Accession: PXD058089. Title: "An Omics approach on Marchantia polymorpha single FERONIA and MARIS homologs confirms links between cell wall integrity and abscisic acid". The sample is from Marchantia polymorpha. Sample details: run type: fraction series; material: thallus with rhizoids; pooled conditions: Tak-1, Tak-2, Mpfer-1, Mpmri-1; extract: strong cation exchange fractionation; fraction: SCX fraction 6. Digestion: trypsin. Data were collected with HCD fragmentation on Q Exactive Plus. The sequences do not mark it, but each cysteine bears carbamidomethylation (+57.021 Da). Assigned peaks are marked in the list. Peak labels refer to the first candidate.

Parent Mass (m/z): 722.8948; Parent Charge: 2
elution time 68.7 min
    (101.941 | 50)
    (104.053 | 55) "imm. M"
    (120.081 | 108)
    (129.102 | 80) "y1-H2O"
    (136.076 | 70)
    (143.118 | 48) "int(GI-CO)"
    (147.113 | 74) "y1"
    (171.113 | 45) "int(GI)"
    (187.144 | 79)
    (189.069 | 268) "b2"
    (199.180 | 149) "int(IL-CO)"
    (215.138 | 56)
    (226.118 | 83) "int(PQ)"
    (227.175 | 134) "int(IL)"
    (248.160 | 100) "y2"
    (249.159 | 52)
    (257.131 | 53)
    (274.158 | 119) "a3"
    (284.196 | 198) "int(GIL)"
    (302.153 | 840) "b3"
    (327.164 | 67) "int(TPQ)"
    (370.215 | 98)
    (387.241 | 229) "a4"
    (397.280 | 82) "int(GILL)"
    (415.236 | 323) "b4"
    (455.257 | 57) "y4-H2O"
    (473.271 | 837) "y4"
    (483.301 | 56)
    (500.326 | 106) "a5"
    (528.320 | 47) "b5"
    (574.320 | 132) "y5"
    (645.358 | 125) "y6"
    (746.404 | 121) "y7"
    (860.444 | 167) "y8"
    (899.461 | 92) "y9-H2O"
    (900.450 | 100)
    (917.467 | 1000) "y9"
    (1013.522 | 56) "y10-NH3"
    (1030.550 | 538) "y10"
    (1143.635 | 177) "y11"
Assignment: MGILLGNTATPQTK (confident, 99%)
Modifications: none; Elemental formula: C62H109N17O20S; Precursor mass error: -0.3 ppm; Intensity explained: 90%; Bond coverage: 11 of 13; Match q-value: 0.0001; From protein: Cupin 2 conserved barrel domain-containing protein (AXG93_3661s1370, A0A176VLB1); Taxon: Marchantia polymorpha; Order taken from the database: M1-G2, P11-Q12